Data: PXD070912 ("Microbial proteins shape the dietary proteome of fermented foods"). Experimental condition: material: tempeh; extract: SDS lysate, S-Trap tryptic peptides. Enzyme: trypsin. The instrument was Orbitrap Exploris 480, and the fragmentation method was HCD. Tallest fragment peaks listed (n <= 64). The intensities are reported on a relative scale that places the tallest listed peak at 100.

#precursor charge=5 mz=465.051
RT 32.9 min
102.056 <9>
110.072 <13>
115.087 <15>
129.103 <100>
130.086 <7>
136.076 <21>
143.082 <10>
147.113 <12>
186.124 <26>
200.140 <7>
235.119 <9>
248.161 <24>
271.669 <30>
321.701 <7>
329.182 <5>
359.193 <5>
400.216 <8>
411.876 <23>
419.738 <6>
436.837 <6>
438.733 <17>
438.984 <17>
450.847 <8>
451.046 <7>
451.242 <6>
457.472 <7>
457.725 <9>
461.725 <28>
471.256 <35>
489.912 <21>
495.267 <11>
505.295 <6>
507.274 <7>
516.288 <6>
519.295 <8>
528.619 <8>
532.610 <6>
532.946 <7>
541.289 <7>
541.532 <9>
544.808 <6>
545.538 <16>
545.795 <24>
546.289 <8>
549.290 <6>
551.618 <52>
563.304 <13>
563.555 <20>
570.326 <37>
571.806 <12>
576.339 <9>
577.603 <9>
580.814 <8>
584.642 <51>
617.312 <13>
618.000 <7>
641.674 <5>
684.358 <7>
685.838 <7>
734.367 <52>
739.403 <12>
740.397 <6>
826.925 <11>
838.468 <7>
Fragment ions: y1 +K = 147.113 | y2 +T = 248.161 | y4 +KE = 505.295 | y5 +A = 576.339 | y6 +Y = 739.403 | y7 +V = 838.468 | y7^2 = 419.738 | y10^2 +HEE = 617.312 | y10^3 = 411.876 | y11^2 +H = 685.838 | y12^2 +P = 734.367 | y12^3 = 489.912 | y13^3 +K = 532.610 | y14^2 +G = 826.925 | y14^3 = 551.618 | y15^3 +V = 584.642 | y18^3 +EAV = 684.358 | y20^5 +AK = 450.847 | b2 +AA = 143.082 | b4 +KE = 400.216 | b5 +A = 471.256 | b6 +V = 570.326 | y1-18 = 129.103 | y1-17 = 130.086 | y3-18 = 359.193 | a2 = 115.087 | int. GK = 186.124 | int. AK = 200.140 | int. PH = 235.119 | int. AKE = 329.182 | immonium E = 102.056 | immonium H = 110.072 | immonium Y = 136.076 | y20^5 M+1 = 451.046 | y20^5 M+2 = 451.242 | y13^3 M+1 = 532.946
Peptide: AAKEAVVGKPHHEEVYAKETK, probability 99%
Modified residues: none
Calculated mass: 2320.2175 Da
Order taken from the database: H12-E14, K18-E19